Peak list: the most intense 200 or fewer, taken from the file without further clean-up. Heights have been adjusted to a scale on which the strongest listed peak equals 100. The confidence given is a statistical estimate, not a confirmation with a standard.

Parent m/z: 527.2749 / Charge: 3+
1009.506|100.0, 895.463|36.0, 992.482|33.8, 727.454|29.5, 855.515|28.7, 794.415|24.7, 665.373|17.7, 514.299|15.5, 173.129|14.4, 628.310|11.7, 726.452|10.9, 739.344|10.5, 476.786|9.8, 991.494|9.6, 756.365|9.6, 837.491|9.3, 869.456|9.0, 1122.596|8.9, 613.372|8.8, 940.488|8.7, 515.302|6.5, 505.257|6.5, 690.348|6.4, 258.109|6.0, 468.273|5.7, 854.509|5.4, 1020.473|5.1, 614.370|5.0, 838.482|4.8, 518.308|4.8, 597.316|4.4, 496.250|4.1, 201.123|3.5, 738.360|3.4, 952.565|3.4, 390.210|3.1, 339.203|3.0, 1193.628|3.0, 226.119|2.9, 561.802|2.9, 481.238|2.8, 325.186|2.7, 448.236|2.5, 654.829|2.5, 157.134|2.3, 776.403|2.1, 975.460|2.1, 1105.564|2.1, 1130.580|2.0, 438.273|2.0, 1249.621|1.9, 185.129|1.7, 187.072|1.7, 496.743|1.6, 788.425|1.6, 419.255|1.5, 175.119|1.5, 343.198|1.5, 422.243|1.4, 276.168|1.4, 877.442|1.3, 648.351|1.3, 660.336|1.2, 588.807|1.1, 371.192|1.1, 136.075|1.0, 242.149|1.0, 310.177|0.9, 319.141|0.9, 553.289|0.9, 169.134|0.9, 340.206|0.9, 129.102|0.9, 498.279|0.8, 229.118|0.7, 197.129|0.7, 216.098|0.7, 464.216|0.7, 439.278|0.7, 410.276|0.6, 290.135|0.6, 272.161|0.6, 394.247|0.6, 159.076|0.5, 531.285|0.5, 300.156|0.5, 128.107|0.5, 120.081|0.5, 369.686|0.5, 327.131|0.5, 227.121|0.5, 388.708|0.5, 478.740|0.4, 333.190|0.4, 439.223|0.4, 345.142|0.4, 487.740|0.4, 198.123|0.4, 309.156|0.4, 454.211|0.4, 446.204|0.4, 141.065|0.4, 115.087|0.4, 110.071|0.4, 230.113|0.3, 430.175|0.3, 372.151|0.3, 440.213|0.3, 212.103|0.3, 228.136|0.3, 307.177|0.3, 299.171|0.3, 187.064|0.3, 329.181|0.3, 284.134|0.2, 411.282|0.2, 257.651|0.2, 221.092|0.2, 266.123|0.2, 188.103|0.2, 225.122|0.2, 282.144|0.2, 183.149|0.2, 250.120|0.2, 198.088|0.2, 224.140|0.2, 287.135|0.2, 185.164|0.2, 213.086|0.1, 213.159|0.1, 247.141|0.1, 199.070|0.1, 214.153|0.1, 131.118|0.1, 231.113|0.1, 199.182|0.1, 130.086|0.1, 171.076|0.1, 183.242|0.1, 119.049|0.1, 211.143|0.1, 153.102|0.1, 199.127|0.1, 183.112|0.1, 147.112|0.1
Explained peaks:
175.119	y1 +R
276.168	y2 +T
390.210	y3 +N
518.308	y4 +K
665.373	y5 +F
333.190	y5^2
794.415	y6 +E
895.463	y7 +T
448.236	y7^2
1009.506	y8 +N
505.257	y8^2
1122.596	y9 +I
561.802	y9^2
1193.628	y10 +A
597.316	y10^2
654.829	y11^2 +D
690.348	y12^2 +A
201.123	b2 +SL
272.161	b3 +A
648.351	y5-17
776.403	y6-18
388.708	y6-18^2
991.494	y8-18
992.482	y8-17
496.250	y8-18^2
496.743	y8-17^2
1105.564	y9-17
588.807	y10-17^2
183.112	b2-18
440.213	b5-18
173.129	a2
157.134	LA-28 internal
159.076	AD-28 internal
185.129	LA internal
187.072	AD internal
188.103	NT-28 internal
198.088	NT-18 internal
216.098	NT internal
228.136	IN internal
258.109	ADA internal
299.171	AIN internal
300.156	LAD internal
327.131	NTE-18 internal
329.181	INT internal
345.142	NTE internal
371.192	LADA internal
120.081	immonium F
Best match: SLADAINTEFKNTR, probability 99%
Modifications: none; Elemental formula: C67H110N20O24; Calculated mass: 1578.8002 Da; Matched intensity: 56%; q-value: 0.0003; Source protein: Vimentin (Vim, P20152); Position in protein: 87-100; Organism: Mus musculus; Neutral mass: 1578.803 Da; Specificity: one end was not made by the enzyme

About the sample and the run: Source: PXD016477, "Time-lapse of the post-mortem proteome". Species: Mus musculus. Peptides were produced with trypsin as the protease. Spectrometer: Q Exactive.